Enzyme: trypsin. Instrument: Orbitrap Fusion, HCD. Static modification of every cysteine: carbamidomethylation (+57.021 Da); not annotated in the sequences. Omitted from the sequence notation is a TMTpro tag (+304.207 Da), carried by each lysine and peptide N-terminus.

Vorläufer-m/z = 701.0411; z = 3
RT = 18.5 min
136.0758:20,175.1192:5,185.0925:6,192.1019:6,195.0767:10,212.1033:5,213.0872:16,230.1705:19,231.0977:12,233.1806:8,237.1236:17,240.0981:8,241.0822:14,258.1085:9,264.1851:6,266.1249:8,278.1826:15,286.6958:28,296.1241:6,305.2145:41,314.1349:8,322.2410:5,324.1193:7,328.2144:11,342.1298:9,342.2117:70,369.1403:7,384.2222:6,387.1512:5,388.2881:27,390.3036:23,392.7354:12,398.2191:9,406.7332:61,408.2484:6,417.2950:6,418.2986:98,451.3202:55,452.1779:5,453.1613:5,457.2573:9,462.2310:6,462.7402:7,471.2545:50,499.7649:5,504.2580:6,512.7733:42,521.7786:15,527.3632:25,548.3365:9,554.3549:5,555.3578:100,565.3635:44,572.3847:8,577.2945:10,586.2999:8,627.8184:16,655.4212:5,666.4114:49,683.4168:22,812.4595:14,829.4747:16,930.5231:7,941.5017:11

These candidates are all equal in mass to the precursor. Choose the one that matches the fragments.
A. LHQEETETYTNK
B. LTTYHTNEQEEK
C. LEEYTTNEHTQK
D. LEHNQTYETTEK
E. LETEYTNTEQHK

The peptide is LHQEETETYTNK (A). The matched b and y ions number 16 for A, 2 for B, 2 for C, 2 for D and 2 for E.

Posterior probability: 99%
What each peak is: y(1) at 451.3202 | y(2) at 565.3635 | y(3) at 666.4114 | y(4) at 829.4747 | y(5) at 930.5231 | b(1) at 418.2986 | b(2) at 555.3578 | b(2)++ at 278.1826 | b(3) at 683.4168 | b(3)++ at 342.2117 | b(4) at 812.4595 | b(4)++ at 406.7332 | b(5) at 941.5017 | b(5)++ at 471.2545 | b(6)++ at 521.7786 | b(7)++ at 586.2999 | y(2)-NH3 at 548.3365 | b(4)-NH3++ at 398.2191 | b(5)-NH3++ at 462.7402 | b(6)-H2O++ at 512.7733 | b(7)-H2O++ at 577.2945 | b(8)-H2O++ at 627.8184 | a(1) at 390.3036 | a(2) at 527.3632 | a(3) at 655.4212 | internal-ET-H2O at 213.0872 | internal-ET at 231.0977 | internal-QE-H2O at 240.0981 | internal-QE at 258.1085 | internal-HQ at 266.1249 | internal-QEE-H2O at 369.1403 | internal-QEE at 387.1512 | immonium Y at 136.0758 | intact tag at 305.2145